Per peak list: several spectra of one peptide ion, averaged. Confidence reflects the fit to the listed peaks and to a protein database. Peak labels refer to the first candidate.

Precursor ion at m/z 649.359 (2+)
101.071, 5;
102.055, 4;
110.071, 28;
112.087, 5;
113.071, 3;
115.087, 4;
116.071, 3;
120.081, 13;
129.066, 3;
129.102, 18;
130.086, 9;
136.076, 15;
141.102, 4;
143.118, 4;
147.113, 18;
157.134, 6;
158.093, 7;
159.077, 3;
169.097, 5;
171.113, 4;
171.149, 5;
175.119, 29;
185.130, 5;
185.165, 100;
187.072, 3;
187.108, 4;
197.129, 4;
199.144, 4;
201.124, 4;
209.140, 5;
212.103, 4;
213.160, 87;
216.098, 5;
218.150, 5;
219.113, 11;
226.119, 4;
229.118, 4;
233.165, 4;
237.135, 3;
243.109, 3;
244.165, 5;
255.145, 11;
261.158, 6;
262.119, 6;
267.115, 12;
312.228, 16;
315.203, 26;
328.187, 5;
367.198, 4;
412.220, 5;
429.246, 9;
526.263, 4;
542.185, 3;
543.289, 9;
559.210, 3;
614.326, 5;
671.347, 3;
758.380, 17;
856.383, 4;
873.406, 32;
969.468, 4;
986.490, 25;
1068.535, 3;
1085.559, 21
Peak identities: 185.165: a2, 213.160: b2, 873.406: y8, 315.203: y3, 986.490: y9, 1085.559: y10, 129.102: y1-H2O, 147.113: y1, 758.380: y7, 312.228: b3, 130.086: y1-NH3, 543.289: y5, 429.246: y4, 169.097: internal PA, 218.150: y2, 412.220: y4-NH3, 216.098: internal SQ, 171.149: internal VV-CO, 101.071: Imm-Q, 328.187: internal VLD, 526.263: y5-NH3, 201.124: y2-NH3, 856.383: y8-NH3, 969.468: y9-NH3, 212.103: internal NP, 199.144: internal VV, 141.102: internal PA-CO, 229.118: internal LD, 671.347: y6, 1068.535: y10-NH3, 243.109: internal QN
Call: LVVLDSQNNPAK 99%
Modified residues: none
Formula: C56H96N16O19
Intensity explained: 67%
Bonds covered: 10 of 11
Species: Escherichia coli

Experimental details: The specimen is from Escherichia coli. Ion dissociation was performed by HCD.